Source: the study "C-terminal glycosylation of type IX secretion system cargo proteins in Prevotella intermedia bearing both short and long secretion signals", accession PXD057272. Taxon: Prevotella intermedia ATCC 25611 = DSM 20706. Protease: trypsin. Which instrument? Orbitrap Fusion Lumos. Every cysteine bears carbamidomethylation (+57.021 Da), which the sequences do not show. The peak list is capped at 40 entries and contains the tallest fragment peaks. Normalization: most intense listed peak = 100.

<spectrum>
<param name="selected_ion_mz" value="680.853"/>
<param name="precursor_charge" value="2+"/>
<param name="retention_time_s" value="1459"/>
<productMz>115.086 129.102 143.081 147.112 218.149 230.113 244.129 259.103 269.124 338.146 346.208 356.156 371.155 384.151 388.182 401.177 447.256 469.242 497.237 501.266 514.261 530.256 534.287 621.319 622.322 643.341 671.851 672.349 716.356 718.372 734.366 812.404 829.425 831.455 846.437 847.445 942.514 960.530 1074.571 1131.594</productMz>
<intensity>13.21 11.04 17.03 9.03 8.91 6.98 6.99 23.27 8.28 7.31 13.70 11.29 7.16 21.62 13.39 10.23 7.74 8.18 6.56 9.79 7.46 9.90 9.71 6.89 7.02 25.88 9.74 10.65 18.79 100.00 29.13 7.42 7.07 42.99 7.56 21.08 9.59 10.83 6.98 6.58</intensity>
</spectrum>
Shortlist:
#1 AASGNIIP[Oxidation]SSTGAAK | 35%
#2 something else | 65%
Ion assignments: [(734.366, "y8"), (259.103, "SGN internal"), (384.151, "b5-NH3"), (847.445, "y9"), (716.356, "y8-H2O"), (143.081, "b2"), (346.208, "y4"), (115.086, "a2"), (129.102, "y1-H2O"), (960.530, "y10"), (672.349, "precursor-H2O^2+ iso1"), (401.177, "b5"), (671.851, "precursor-H2O^2+"), (534.287, "y6"), (942.514, "y10-H2O"), (147.112, "y1"), (218.149, "y2"), (269.124, "b4-H2O"), (447.256, "y5"), (514.261, "b6"), (230.113, "b3"), (1074.571, "y11"), (621.319, "y7"), (1131.594, "y12"), (497.237, "b6-NH3")]